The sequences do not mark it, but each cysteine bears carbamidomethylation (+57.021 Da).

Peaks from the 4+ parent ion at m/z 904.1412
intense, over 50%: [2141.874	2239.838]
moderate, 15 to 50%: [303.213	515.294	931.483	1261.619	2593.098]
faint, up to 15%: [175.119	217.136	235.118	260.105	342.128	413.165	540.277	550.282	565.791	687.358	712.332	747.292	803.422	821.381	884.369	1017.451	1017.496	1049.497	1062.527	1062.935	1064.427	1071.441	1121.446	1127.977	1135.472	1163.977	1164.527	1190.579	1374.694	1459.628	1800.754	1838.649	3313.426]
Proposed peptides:
- MLPHAPGVQMQAIPEDAVQEDS(ph)GDEEEDPDKR, probable
Formula: C146H230N41O60PS2
Error: -0.8 ppm
Explained intensity: 74%
Bond coverage: 11 of 31
Neutral mass: 3612.536 Da
Stretches of unproven order: M1-A5, P6-V8, P14-D24, E25-D28, P29-D30
Peaks accounted for:
  175.12 y1
  217.14 a2
  235.12 internal PH
  260.11 internal QM
  303.21 y2
  342.13 internal PED
  413.17 internal PEDA
  515.29 y4
  550.28 b5
  747.29 y19³⁺
  803.42 b8
  931.48 b9
  1017.45 y8
  1062.53 b10
  1071.44 y19-H3PO4²⁺
  1127.98 y20-H3PO4²⁺
  1190.58 b11
  1261.62 b12
  1374.69 b13
  1800.75 y16-H3PO4
  2141.87 y19-H3PO4
  2239.84 y19

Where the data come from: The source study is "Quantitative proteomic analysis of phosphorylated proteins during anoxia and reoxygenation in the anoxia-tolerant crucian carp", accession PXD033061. Sample species: Carassius carassius. Digestion enzyme: trypsin. Mass spectrometer used: Q Exactive.